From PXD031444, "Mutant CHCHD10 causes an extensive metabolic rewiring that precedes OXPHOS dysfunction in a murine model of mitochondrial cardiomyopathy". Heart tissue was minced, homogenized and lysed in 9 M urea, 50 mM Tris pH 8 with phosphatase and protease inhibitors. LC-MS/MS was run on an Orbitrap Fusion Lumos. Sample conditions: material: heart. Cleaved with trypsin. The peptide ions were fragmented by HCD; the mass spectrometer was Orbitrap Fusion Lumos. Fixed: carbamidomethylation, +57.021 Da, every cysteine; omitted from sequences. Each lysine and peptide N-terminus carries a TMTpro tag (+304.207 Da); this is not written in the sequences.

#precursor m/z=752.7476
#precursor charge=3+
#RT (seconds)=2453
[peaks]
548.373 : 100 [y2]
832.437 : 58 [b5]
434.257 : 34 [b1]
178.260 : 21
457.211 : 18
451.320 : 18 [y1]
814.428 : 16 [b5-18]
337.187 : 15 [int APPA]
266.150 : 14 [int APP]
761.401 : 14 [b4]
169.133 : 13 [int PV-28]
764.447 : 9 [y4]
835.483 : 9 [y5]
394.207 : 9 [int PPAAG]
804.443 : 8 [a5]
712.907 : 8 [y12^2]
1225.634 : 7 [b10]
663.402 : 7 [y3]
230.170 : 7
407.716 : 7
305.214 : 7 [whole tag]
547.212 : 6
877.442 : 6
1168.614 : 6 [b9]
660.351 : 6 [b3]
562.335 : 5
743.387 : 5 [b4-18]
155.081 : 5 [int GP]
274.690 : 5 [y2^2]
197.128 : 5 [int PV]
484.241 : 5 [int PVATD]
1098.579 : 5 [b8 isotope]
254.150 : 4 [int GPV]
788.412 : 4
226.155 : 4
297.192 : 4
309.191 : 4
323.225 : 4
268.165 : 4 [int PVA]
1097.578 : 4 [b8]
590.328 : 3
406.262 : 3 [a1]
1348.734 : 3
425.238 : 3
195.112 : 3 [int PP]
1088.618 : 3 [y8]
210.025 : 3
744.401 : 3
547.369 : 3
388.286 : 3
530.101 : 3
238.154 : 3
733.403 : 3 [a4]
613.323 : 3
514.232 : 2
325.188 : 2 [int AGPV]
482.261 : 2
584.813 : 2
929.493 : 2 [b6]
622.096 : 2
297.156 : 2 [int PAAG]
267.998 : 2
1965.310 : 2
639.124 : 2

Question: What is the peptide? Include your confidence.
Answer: EPETAPPAAGPVATDPK, 0.90

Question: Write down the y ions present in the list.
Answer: y1, y2, y3, y4, y5, y8 and y12.

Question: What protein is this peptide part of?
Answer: UPF0235 protein C15orf40 homolog (Q9CRC3), residues 17 to 33 (other genes whose proteins hold it: 1).

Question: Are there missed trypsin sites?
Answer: None were missed.